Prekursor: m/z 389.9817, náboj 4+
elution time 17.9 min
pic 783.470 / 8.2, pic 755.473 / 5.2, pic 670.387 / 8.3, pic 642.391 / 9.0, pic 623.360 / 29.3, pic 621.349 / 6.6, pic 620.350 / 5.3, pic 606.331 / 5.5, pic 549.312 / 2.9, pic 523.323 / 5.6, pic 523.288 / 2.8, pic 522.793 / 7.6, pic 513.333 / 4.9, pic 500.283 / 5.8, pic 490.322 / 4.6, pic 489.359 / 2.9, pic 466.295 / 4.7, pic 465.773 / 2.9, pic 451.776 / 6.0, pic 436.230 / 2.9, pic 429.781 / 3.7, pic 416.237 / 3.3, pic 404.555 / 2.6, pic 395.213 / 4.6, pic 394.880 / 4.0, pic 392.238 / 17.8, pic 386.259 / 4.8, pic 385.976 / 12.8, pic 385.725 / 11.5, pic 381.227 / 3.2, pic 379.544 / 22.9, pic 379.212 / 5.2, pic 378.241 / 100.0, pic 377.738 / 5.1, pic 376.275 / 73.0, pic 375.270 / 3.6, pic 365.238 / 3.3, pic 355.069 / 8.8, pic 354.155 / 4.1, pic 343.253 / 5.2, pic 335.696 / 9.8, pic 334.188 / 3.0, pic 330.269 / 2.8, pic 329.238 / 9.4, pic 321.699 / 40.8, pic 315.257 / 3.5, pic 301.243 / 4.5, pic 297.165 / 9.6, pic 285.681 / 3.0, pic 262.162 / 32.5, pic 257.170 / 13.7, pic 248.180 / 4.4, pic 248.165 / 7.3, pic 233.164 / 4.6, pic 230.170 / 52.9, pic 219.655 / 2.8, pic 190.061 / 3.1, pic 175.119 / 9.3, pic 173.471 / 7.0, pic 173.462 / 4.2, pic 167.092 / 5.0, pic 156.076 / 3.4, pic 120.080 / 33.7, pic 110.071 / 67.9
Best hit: (tmt)-VH(cam)FIFNHK(tmt) 75%; else another sequence or form 25%
Peak labels: 110.07 -> H immonium, 120.08 -> F immonium, 230.17 -> intact tag, 257.17 -> y2++, 262.16 -> b2++, 301.24 -> a1, 329.24 -> b1, 335.70 -> b3++, 376.28 -> y1, 379.21 -> y4-NH3++, 385.73 -> prec-NH3++++, 385.98 -> prec-NH3++++ 13C, 392.24 -> b4++, 465.77 -> b5++, 513.33 -> y2, 522.79 -> b6++, 523.32 -> b2, 606.33 -> y7-NH3++, 642.39 -> a3, 670.39 -> b3, 755.47 -> a4, 783.47 -> b4

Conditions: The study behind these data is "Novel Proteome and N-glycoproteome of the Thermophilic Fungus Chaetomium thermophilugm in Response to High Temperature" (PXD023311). The sample under study is from Thermochaetoides thermophila. Recorded for this sample: strain: CGMCC 3.17990; material: mycelium; medium: CCM medium; time: 3 days growth; temperature: 30, 50 and 55 °C mixed in one TMT set; fraction: 16. Peptides were produced with trypsin as the protease. Recorded with HCD fragmentation (instrument: Q Exactive Plus).